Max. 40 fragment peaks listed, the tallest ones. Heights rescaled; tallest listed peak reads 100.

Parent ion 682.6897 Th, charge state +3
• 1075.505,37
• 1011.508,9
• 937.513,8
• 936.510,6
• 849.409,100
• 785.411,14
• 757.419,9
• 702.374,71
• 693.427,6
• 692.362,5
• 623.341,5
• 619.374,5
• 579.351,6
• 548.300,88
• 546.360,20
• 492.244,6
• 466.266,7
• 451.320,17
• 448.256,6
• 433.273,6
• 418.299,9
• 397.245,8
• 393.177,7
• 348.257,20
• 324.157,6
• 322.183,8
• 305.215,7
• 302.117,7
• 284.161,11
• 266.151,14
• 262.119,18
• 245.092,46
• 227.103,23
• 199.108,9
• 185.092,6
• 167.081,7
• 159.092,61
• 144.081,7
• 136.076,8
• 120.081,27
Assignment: [TMTpro]-GADPGM[Oxidation]PEPSVLSLLWG
Probability: 0.90
Other contenders: n/a
Modified residues: a TMTpro tag on the N-terminus and oxidation on M6
Chemical formula: C86[13C]7H145N19[15N]2O28S
Cleavages seen: 6 of 16
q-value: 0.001
Protein: Mitochondrial import receptor subunit TOM7 homolog (Tomm7, D3ZMR1)
Residues: 39-55
Taxon: Rattus norvegicus
Neutral mass: 2045.047 Da
Order not shown by the fragments: G1-A2, P4-G5, P7-E8, P9-L15, W16-G17
Ions assigned: 159.092 -> immonium W | 167.081 -> int. PS-H2O | 185.092 -> int. PS | 199.108 -> int. PE-CO | 227.103 -> int. PE | 262.119 -> y(2) | 266.151 -> int. PSV-H2O | 284.161 -> int. PSV | 302.117 -> int. PGM[Oxidation] | 305.215 -> cleaved tag | 324.157 -> int. PEP | 397.245 -> int. PSVL | 433.273 -> b(2) | 548.300 -> b(3) | 623.341 -> int. PEPSVL | 702.374 -> b(5) | 785.411 -> b(6)-CH4SO | 849.409 -> b(6) | 1011.508 -> b(8)-CH4SO | 1075.505 -> b(8)

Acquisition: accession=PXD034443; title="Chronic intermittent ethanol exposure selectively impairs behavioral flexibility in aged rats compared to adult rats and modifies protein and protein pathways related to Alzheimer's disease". Sample from Rattus norvegicus. The sample: material: hippocampus; time: young adult (8 weeks old at start); tmt mix: ethanol gavage and water gavage rats; fraction: 6. Proteolysis: trypsin. Spectra from Q Exactive HF.